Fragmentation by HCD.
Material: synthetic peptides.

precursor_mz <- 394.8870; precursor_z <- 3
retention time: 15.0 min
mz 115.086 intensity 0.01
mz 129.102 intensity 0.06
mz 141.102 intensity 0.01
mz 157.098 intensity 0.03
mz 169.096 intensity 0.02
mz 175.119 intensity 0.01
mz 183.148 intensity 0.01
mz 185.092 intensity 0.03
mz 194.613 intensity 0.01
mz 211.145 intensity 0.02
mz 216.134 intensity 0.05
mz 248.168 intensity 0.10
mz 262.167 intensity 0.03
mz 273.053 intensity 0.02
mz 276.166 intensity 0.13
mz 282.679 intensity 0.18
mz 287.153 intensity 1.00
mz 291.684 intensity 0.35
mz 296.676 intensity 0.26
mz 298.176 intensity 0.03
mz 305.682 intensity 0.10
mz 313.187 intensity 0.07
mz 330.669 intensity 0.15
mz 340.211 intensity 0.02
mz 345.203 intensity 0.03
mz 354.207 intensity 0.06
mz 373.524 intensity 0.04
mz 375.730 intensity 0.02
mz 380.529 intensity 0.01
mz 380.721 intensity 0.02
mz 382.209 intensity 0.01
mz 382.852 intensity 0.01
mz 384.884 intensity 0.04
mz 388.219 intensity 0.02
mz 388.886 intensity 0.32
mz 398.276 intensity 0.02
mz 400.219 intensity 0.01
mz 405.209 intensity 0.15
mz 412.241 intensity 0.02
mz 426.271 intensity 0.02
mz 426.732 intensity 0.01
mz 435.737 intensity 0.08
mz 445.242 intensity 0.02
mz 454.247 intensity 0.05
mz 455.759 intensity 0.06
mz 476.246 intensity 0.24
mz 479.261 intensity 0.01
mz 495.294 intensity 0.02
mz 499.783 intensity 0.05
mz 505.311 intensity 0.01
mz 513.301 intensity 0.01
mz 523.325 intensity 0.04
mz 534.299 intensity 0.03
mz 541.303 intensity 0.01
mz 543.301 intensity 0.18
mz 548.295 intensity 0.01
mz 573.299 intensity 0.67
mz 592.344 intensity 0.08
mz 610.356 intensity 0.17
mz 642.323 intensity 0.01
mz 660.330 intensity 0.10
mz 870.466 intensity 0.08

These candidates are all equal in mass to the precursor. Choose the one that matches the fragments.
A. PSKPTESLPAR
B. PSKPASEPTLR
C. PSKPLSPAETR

C = PSKPLSPAETR. Matching b and y ions: 8 for A, 8 for B and 21 for C.

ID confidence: firm
Peak labels: 175.12 y1+ +R; 276.17 y2+ +T; 405.21 y3+ +E; 476.25 y4+ +A; 573.30 y5+ +P; 287.15 y5++; 660.33 y6+ +S; 330.67 y6++; 870.47 y8+ +PL; 435.74 y8++; 499.78 y9++ +K; 543.30 y10++ +S; 185.09 b2+ +PS; 313.19 b3+ +K; 157.10 b3++; 523.33 b5+ +PL; 262.17 b5++; 610.36 b6+ +S; 305.68 b6++; 354.21 b7++ +P; 454.25 b9++ +AE; 642.32 y6-H2O+; 426.73 y8-H2O++; 534.30 y10-H2O++; 505.31 b5-H2O+; 592.34 b6-H2O+; 296.68 b6-H2O++; 345.20 b7-H2O++; 380.72 b8-H2O++; 445.24 b9-H2O++; 388.89 parent-H2O+++; 141.10 PA-CO internal; 169.10 PA internal; 183.15 PL-CO internal; 211.15 PL internal; 216.13 SK internal; 298.18 PLS internal; 426.27 SKPL internal